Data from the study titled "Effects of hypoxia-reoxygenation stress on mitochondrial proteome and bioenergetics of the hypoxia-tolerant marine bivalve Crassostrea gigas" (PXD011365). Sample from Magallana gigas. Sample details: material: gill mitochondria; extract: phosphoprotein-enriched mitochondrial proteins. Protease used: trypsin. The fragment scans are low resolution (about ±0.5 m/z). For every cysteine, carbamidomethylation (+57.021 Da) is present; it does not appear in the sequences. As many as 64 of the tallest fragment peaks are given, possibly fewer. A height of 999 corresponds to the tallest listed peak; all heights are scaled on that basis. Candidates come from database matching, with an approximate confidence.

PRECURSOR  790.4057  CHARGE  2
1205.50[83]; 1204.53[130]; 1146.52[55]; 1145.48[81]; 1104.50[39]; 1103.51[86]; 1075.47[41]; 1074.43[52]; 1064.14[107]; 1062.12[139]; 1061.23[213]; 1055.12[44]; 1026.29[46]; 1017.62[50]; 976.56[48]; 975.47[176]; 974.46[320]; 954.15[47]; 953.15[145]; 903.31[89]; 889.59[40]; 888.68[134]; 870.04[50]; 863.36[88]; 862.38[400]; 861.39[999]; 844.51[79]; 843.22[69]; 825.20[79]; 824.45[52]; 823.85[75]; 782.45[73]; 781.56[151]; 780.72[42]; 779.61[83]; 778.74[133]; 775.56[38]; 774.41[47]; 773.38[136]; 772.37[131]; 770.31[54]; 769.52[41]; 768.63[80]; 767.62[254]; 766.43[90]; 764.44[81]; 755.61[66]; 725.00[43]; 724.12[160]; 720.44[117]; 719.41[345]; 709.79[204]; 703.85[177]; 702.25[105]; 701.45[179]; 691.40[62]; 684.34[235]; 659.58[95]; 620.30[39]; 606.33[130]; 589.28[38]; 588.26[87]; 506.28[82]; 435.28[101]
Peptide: VYITELPEEAPYR (confidence 99%)
Mods: none
Elemental formula: C73H110N16O23
Mass error: +2.5 ppm
Intensity explained: 52%
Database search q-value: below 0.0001
Peak assignments: 435.28 = y3; 506.28 = y4; 764.44 = y6; 861.39 = y7; 974.46 = y8; 1103.51 = y9; 1204.53 = y10; 659.58 = y11 2+; 606.33 = b5; 719.41 = b6; 1074.43 = b9; 1145.48 = b10; 588.26 = b5-H2O; 701.45 = b6-H2O; 691.40 = a6; 781.56 = prec-H2O 2+; 702.25 = b6-H2O 13C; 720.44 = b6 13C; 862.38 = y7 13C; 975.47 = y8 13C; 1075.47 = b9 13C; 1104.50 = y9 13C; 1146.52 = b10 13C; 1205.50 = y10 13C